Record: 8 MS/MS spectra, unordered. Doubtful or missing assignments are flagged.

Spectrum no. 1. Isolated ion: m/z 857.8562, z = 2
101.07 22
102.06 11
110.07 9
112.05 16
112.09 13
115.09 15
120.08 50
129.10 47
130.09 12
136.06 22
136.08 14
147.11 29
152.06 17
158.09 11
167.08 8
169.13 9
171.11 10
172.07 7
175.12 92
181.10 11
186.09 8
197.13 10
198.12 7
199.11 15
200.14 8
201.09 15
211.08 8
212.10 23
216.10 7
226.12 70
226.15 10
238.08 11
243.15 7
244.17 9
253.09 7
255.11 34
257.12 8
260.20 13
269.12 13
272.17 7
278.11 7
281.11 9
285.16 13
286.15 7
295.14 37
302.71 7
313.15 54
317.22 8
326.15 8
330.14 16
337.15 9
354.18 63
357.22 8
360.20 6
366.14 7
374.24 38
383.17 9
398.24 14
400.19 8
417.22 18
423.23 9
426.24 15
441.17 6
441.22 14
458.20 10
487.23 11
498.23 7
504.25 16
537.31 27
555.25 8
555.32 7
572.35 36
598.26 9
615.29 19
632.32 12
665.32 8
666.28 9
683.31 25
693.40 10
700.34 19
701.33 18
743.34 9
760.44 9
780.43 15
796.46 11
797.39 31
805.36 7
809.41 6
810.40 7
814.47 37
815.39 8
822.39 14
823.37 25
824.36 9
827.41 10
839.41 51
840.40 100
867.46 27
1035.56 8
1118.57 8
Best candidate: NGT(ph)QTS(ph)VSSGVYGGLK
Certainty: 0.45
Alternative assignments: NGTQT(ph)S(ph)VSSGVYGGLK - 0.30; NGT(ph)QT(ph)SVSSGVYGGLK - 0.15
Observed mass: 1713.698 Da
Matched peaks for the first candidate: 147.11 -> y1; 260.20 -> y2; 317.22 -> y3; 374.24 -> y4; 537.31 -> y5; 693.40 -> y7; 780.43 -> y8; 867.46 -> y9; 172.07 -> b2; 129.10 -> y1-18; 130.09 -> y1-17; 357.22 -> y4-17; 1035.56 -> y11-98; 255.11 -> b3-98; 383.17 -> b4-98; 101.07 -> immonium Q; 136.08 -> immonium Y

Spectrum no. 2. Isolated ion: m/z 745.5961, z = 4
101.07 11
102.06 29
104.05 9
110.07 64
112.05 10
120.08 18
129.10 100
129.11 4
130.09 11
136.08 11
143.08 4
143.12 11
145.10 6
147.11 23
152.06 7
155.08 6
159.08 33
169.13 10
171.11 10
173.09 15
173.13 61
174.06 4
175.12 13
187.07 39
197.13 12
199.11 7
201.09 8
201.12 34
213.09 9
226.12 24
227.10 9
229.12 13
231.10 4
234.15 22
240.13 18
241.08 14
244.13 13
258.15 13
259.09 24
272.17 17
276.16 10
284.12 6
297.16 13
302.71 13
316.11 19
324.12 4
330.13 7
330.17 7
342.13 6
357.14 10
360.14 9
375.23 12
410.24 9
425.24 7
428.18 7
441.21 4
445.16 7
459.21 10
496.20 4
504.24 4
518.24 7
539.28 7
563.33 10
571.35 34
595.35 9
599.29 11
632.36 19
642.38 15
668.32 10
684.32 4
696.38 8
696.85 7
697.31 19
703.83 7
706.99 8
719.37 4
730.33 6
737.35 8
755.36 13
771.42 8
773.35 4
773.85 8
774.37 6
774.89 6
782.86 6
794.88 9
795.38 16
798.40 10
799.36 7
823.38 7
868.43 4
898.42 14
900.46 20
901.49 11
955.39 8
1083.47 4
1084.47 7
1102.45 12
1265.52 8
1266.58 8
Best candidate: TVEEPQALEET(ph)AAVETSDVEEAPVVEK
Certainty: 0.45
Alternative assignments: TVEEPQALEETAAVET(ph)SDVEEAPVVEK - 0.30; TVEEPQALEETAAVETS(ph)DVEEAPVVEK - 0.25
Observed mass: 2978.355 Da
Matched peaks for the first candidate: 147.11 -> y1; 276.16 -> y2; 375.23 -> y3; 571.35 -> y5; 642.38 -> y6; 771.42 -> y7; 900.46 -> y8; 201.12 -> b2; 330.17 -> b3; 459.21 -> b4; 684.32 -> b6; 755.36 -> b7; 868.43 -> b8; 129.10 -> y1-18; 130.09 -> y1-17; 258.15 -> y2-18; 737.35 -> b7-18; 173.13 -> a2; 297.16 -> int. PQA; 330.13 -> int. EEA; 410.24 -> int. PQAL; 425.24 -> int. PVVE; 539.28 -> int. PQALE; 101.07 -> immonium Q; 102.06 -> immonium E

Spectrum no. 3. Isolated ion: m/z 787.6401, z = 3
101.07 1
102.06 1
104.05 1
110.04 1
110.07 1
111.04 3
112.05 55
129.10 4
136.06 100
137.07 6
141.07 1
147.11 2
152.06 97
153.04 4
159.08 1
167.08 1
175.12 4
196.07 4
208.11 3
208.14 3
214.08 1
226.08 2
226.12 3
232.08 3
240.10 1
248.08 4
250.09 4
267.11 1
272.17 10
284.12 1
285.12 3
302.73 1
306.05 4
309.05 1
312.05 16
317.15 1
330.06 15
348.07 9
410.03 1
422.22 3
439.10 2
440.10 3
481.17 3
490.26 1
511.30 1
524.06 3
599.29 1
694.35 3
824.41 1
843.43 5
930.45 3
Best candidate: GSSAPADDSDSMTES(ph)PQQNGATK
Certainty: 0.25
Alternative assignments: GSSAPADDSDSMT(ph)ESPQQNGATK - 0.15; GSSAPADDSDS(ph)MTESPQQNGATK - 0.05; GSS(ph)APADDSDSMTESPQQNGATK - 0.05
Observed mass: 2359.898 Da
Matched peaks for the first candidate: 147.11 -> y1; 490.26 -> y5; 843.43 -> y8; 422.22 -> y8(2+); 129.10 -> y1-18; 214.08 -> b3-18; 285.12 -> b4-18; 101.07 -> immonium Q; 102.06 -> immonium E; 104.05 -> immonium M

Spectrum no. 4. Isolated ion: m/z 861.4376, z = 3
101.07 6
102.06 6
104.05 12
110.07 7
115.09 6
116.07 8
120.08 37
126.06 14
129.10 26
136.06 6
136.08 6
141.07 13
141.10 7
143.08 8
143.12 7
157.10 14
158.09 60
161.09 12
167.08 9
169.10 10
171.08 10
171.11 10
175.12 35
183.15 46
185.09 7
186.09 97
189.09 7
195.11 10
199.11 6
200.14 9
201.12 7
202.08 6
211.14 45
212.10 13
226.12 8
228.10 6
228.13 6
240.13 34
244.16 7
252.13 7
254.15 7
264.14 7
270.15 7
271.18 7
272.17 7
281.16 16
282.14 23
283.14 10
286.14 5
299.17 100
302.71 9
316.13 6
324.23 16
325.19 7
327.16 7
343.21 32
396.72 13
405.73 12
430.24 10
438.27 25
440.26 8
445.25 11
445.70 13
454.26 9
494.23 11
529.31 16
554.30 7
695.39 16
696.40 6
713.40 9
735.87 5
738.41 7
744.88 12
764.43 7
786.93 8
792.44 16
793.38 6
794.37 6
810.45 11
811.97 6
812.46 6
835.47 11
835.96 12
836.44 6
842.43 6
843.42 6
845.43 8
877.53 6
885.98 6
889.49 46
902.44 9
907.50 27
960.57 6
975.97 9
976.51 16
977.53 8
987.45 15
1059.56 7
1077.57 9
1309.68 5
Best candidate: NAIPIINPATGITMTS(ph)PPPSVSPAR
Certainty: 0.55
Alternative assignments: NAIPIINPATGITMTSPPPS(ph)VSPAR - 0.25; NAIPIINPATGITMT(ph)SPPPSVSPAR - 0.15
Observed mass: 2581.291 Da
Matched peaks for the first candidate: 175.12 -> y1; 343.21 -> y3; 430.24 -> y4; 529.31 -> y5; 713.40 -> y7; 810.45 -> y8; 405.73 -> y8(2+); 907.50 -> y9; 454.26 -> y9(2+); 186.09 -> b2; 299.17 -> b3; 695.39 -> y7-18; 792.44 -> y8-18; 396.72 -> y8-18(2+); 889.49 -> y9-18; 445.25 -> y9-18(2+); 1077.57 -> y11-98; 281.16 -> b3-18; 282.14 -> b3-17; 158.09 -> a2; 271.18 -> a3; 141.10 -> int. PA-28; 143.12 -> int. GI-28; 157.10 -> int. PS-28; 167.08 -> int. PS-18; 169.10 -> int. PA; 171.11 -> int. GI; 183.15 -> int. IP-28; 185.09 -> int. PS; 195.11 -> int. PP; 200.14 -> int. IN-28; 211.14 -> int. IP; 212.10 -> int. NP; 228.13 -> int. IN; 252.13 -> int. PAT-18; 270.15 -> int. PAT; 283.14 -> int. NPA; 324.23 -> int. IPI; 325.19 -> int. INP; 438.27 -> int. PIIN; 440.26 -> int. PATGI; 104.05 -> immonium M

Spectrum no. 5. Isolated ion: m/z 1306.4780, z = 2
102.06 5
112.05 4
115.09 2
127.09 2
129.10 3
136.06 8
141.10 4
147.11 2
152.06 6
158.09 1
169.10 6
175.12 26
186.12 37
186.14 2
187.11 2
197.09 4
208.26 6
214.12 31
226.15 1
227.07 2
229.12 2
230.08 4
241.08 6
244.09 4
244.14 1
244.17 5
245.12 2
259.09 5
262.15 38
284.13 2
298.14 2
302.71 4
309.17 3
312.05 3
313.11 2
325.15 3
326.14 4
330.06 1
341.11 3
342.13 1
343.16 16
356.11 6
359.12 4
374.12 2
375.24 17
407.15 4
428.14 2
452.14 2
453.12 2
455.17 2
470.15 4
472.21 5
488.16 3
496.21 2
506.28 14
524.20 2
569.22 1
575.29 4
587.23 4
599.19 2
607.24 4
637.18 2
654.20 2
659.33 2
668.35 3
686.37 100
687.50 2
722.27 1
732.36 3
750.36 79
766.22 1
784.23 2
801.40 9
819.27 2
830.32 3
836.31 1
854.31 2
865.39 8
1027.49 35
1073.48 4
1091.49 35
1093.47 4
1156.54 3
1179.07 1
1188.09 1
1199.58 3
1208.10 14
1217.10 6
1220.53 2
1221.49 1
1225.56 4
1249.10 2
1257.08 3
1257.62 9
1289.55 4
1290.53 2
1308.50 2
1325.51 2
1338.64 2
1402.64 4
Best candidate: NVEEDNES(ph)DLS(ph)EPEDPM(ox)MLSR
Certainty: 0.98
Alternative assignments: none
PTMs: phosphorylation on S8, phosphorylation on S11 and oxidation on M17; Matched intensity: 74%; Observed mass: 2610.941 Da; Residues the ladder does not order: N1-V2, N6-E7, S8-S11, P13-E14, P16-M17
Matched peaks: 175.12 -> y1; 262.15 -> y2; 375.24 -> y3; 506.28 -> y4; 750.36 -> y6; 865.39 -> y7; 1091.49 -> y9; 1220.53 -> y10; 214.12 -> b2; 343.16 -> b3; 472.21 -> b4; 587.23 -> b5; 830.32 -> b7; 158.09 -> y1-17; 244.14 -> y2-18; 245.12 -> y2-17; 686.37 -> y6-64; 732.36 -> y6-18; 1027.49 -> y9-64; 1073.48 -> y9-18; 1156.54 -> y10-64; 1289.55 -> y11-98; 1402.64 -> y12-98; 197.09 -> b2-17; 325.15 -> b3-18; 326.14 -> b3-17; 569.22 -> b5-18; 186.12 -> a2; 229.12 -> int. VE; 230.08 -> int. DN; 241.08 -> int. EE-18; 244.09 -> int. NE; 259.09 -> int. EE; 341.11 -> int. EDN-18; 342.13 -> int. PED; 356.11 -> int. EED-18; 359.12 -> int. EDN; 374.12 -> int. EED; 488.16 -> int. EEDN; 102.06 -> immonium E

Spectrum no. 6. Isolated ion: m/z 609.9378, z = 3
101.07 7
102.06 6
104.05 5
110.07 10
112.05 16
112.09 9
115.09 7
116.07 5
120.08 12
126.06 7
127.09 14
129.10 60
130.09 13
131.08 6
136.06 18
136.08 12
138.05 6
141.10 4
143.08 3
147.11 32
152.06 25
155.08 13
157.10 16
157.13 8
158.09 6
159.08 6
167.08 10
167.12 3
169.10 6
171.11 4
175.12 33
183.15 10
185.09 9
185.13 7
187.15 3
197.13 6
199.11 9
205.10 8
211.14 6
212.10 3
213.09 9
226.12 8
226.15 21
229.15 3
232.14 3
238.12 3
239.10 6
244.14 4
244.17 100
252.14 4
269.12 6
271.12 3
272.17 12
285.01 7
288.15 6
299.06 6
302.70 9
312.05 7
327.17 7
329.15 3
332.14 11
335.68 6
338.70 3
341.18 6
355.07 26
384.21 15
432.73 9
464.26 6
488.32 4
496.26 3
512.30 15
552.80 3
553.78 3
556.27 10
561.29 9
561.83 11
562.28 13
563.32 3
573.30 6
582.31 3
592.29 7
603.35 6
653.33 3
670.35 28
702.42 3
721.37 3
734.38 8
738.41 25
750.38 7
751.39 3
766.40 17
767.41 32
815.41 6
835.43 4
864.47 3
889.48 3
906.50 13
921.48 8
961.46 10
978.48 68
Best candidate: SASTS(ph)S(ph)ILGPPPTAPER
Certainty: 0.25
Alternative assignments: SAS(ph)TSS(ph)ILGPPPTAPER - 0.25; SAST(ph)SS(ph)ILGPPPTAPER - 0.20; SAS(ph)TS(ph)SILGPPPTAPER - 0.10
Observed mass: 1826.792 Da
Matched peaks for the first candidate: 175.12 -> y1; 573.30 -> y5; 670.35 -> y6; 335.68 -> y6(2+); 767.41 -> y7; 384.21 -> y7(2+); 864.47 -> y8; 432.73 -> y8(2+); 921.48 -> y9; 159.08 -> b2; 158.09 -> y1-17; 556.27 -> y5-17; 653.33 -> y6-17; 327.17 -> y6-17(2+); 750.38 -> y7-17; 329.15 -> b4-18; 131.08 -> a2; 102.06 -> immonium E; 112.09 -> immonium R-17

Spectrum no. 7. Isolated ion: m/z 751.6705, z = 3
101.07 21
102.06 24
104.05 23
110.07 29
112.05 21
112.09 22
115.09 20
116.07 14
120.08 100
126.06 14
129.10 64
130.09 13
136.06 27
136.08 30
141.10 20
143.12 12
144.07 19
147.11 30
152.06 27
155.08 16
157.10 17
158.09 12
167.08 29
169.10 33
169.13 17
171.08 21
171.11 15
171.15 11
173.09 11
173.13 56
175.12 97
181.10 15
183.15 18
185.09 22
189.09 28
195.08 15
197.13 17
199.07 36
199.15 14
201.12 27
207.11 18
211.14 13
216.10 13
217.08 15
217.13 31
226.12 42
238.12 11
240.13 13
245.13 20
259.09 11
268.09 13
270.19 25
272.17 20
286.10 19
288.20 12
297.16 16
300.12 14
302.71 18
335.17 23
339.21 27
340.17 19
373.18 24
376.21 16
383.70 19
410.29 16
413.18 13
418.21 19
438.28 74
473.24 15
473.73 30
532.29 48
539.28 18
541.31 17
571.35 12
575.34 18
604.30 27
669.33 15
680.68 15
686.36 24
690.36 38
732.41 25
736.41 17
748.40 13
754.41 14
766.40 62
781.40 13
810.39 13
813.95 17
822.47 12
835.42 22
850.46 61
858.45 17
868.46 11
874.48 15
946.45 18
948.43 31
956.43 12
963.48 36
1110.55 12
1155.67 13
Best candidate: RLS(ph)VPSGGNPFQS(ph)PHGSNVR
Certainty: 0.98
Alternative assignments: none
PTMs: phosphorylation on S3 and phosphorylation on S13; Matched intensity: 35%; Observed mass: 2251.990 Da; Residues the ladder does not order: R1-L2, S3-N9, P10-S13, G16-V19
Matched peaks: 175.12 -> y1; 532.29 -> y5; 335.17 -> y6(2+); 766.40 -> y7; 383.70 -> y7(2+); 270.19 -> b2; 948.43 -> b9; 158.09 -> y1-17; 835.42 -> y8-98; 418.21 -> y8-98(2+); 963.48 -> y9-98; 1110.55 -> y10-98; 604.30 -> y11-98(2+); 810.39 -> y16-98(2+); 339.21 -> b3-98; 438.28 -> b4-98; 736.41 -> b8-98; 850.46 -> b9-98; 413.18 -> int. PSGGN; 101.07 -> immonium Q; 110.07 -> immonium H; 112.09 -> immonium R-17; 120.08 -> immonium F

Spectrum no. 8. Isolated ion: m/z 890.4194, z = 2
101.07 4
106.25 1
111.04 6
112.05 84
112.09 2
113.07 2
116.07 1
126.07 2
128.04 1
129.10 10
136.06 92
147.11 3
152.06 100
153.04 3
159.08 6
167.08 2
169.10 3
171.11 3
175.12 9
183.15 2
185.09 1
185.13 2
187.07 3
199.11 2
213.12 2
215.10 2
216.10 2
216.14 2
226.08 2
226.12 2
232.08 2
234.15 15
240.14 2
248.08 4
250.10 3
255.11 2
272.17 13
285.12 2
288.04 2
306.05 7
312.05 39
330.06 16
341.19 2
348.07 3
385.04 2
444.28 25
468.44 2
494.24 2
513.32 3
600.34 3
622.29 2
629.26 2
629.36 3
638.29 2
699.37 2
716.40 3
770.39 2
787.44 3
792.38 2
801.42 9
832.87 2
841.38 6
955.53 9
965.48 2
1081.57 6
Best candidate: SGIGTGQGS(ph)PAASGQPISK
Certainty: 0.85
Alternative assignments: none
PTMs: phosphorylation on S9; Matched intensity: 16%; Observed mass: 1778.824 Da; Residues the ladder does not order: S1-S9, P10-A11, G14-Q15, P16-I17
Matched peaks: 147.11 -> y1; 234.15 -> y2; 444.28 -> y4; 629.36 -> y6; 716.40 -> y7; 787.44 -> y8; 955.53 -> y10; 129.10 -> y1-18; 216.14 -> y2-18; 699.37 -> y7-17; 1081.57 -> y12-98; 240.14 -> b3-18; 101.07 -> immonium Q

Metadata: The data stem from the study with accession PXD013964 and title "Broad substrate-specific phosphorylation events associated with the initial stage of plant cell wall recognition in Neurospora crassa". This one is from Neurospora crassa. Proteins were digested with trypsin. Measurements were performed with Q Exactive as the instrument.